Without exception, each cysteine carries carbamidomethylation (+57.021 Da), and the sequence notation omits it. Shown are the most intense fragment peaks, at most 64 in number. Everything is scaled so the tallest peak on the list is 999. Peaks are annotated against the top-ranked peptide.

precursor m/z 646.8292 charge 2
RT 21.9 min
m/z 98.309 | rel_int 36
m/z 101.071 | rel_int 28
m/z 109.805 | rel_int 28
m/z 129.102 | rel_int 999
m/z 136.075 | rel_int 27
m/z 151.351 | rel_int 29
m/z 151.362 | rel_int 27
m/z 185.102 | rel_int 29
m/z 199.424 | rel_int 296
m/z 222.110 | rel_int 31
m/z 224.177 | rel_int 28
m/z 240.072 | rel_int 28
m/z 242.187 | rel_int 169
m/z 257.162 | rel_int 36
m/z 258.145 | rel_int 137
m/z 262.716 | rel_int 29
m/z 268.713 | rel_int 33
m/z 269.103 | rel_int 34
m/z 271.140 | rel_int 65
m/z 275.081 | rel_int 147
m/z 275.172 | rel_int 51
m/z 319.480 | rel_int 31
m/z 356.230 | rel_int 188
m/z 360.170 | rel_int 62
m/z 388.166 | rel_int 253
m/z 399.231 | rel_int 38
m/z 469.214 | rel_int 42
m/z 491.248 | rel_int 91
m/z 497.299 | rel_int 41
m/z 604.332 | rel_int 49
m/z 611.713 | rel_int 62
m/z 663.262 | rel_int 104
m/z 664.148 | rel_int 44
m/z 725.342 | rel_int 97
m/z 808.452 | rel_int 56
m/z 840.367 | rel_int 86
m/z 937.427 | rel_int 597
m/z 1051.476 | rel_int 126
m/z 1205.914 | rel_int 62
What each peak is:
101.07	immonium Q
129.10	y1-H2O
136.08	immonium Y
224.18	b2-H2O
242.19	b2
257.16	y2-H2O
258.15	y2-NH3
275.17	y2
356.23	b3
469.21	y8++
491.25	y4
663.26	internal-PDAYTD
725.34	y6
840.37	y7
937.43	y8
1051.48	y9
Likeliest peptide: LKNPDAYTDQK (99%)
Chemical formula: C56H89N15O20
Matched intensity: 65%

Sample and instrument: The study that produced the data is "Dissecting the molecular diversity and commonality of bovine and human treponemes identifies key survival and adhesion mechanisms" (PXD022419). Experimental condition: organism: Treponema phagedenis; material: cell pellet. The protease used was trypsin. Measurements were performed with Q Exactive as the instrument.